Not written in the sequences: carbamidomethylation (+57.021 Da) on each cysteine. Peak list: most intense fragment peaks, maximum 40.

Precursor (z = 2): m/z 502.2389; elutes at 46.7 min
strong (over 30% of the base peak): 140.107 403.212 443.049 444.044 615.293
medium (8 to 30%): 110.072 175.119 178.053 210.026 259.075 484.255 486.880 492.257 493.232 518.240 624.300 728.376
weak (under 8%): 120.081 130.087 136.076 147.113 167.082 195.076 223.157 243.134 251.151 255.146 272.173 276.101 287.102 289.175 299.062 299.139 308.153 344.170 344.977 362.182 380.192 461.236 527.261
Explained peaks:
175.119	y1
255.146	y2-NH3
259.075	b2-NH3
272.173	y2
276.101	b2
308.153	y5²⁺
403.212	y3
493.232	precursor-H2O²⁺
518.240	y4
615.293	y5
728.376	y6
Sequence: QM[Oxidation]IPDMPR
Match probability: 99%
Alternative assignments: none close
Molecular formula: C41H70N12O13S2 | Mass error: +0.6 ppm | Bond coverage: 6 of 7 | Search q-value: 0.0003 | Protein's organism: Chlamydomonas reinhardtii | Residues whose order the peaks leave open: Q1-M2

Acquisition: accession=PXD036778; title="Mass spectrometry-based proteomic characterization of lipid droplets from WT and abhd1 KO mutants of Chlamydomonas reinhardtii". The sample was sourced from Chlamydomonas reinhardtii. The sample: material: isolated lipid droplets; treatment: nitrogen starvation; genotype: wild type. Proteins were cut into peptides with trypsin. The instrument was Q Exactive HF.